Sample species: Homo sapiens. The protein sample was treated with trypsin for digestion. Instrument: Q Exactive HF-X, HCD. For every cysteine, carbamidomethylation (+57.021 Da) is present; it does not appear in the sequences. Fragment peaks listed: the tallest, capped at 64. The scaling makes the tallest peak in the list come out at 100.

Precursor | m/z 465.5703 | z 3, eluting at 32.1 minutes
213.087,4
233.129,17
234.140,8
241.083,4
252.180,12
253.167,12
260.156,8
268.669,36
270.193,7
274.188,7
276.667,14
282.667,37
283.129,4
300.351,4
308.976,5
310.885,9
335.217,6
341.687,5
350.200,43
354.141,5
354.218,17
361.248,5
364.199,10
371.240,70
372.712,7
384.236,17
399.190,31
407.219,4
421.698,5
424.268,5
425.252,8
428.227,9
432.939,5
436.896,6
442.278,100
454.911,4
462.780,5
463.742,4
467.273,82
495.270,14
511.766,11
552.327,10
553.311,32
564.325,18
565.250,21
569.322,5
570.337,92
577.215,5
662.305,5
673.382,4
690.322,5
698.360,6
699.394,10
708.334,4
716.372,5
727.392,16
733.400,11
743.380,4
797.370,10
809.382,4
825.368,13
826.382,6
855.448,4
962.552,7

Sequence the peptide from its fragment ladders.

In neutral form, the 3+ precursor at m/z 465.5703 has a mass of 1393.689 Da.

y fragments, read from the C-terminus, starting with one water and one proton (19.018):
y2 274.188: +255.170 = a gap (could be R + V, in either order)
y3 371.240: +97.052 = P
y4 442.278: +71.038 = A
y5 570.337: +128.059 = Q
y6 733.400: +163.063 = Y
Step from the final y ion to the whole peptide (MH+): 661.30 = an unassigned stretch

Reading the b ions from the N-terminus, with a proton (1.007) as the start:
b2 270.193: +269.186 = a gap (could be L/I + R, in either order)
b3 384.236: +114.043 = N
b4 565.250: +181.014 = T(+79.97)
b5 662.305: +97.055 = P
b6 825.368: +163.063 = Y

Result: <gap 269.186>NT(ph)PYQAP<gap 255.170>, incomplete where a mass is shown.

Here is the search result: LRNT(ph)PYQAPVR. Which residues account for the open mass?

269.186 Da is LR, whose residues add up to 269.185.
255.170 Da is VR, whose residues add up to 255.170.
The whole peptide comes to 1393.687 Da, against 1393.689 measured.

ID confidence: 99%
Peak assignments:
234.140 b4-H3PO4++
252.180 b2-H2O
253.167 b2-NH3
270.193 b2
274.188 y2
282.667 b5-H3PO4++
283.129 b4++
354.218 y3-NH3
364.199 b6-H3PO4++
371.240 y3
384.236 b3
407.219 y7-NH3++
424.268 y4-H2O
425.252 y4-NH3
428.227 b7-H3PO4++
442.278 y4
463.742 b8-H3PO4++
467.273 b4-H3PO4
553.311 y5-NH3
564.325 b5-H3PO4
565.250 b4
570.337 y5
662.305 b5
716.372 y6-NH3
727.392 b6-H3PO4
733.400 y6
797.370 a6
825.368 b6
855.448 b7-H3PO4